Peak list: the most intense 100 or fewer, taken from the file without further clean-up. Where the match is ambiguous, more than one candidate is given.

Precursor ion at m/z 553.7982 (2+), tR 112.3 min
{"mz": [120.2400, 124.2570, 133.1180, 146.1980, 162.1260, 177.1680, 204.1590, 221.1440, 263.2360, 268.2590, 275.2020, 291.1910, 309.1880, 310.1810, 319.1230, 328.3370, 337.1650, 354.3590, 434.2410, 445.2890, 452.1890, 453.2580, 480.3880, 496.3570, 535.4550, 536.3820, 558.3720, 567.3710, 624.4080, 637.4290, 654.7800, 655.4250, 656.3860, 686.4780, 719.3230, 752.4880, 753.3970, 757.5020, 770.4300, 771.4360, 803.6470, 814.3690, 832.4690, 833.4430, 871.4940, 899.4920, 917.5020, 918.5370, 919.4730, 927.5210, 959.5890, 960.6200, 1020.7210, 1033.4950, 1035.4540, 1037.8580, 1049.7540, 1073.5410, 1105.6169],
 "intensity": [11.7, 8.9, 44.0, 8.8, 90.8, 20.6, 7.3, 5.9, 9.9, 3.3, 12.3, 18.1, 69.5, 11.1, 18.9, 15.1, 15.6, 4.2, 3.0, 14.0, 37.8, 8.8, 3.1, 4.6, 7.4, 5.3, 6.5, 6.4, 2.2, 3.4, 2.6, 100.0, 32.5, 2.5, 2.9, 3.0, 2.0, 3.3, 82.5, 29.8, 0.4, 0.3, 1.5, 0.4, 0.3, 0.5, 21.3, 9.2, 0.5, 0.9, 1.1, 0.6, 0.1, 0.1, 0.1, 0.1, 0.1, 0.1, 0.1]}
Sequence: [+42.0106]-FFDPLGLAGK, 0.85; else anything else, 0.15
Mods: acetylation on the N-terminus; Calculated mass: 1105.5808 Da; Matched intensity: 40%; Backbone bonds with an ion: 7 of 9; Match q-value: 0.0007; Precursor neutral mass: 1105.582 Da; Order not shown by the fragments: A8-K10
Assigned peaks:
- 445.2890: y5
- 558.3720: y6
- 655.4250: y7
- 770.4300: y8
- 917.5020: y9
- 337.1650: b2
- 452.1890: b3
- 719.3230: b6
- 832.4690: b7
- 753.3970: y8-NH3
- 899.4920: y9-H2O
- 771.4360: y8 13C

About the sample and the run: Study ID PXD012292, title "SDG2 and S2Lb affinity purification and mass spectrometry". The sample was obtained from Arabidopsis thaliana. Conditions of this sample: material: seedlings; time: 10 days old. Protease: trypsin. Measurements were performed with Orbitrap Fusion as the instrument.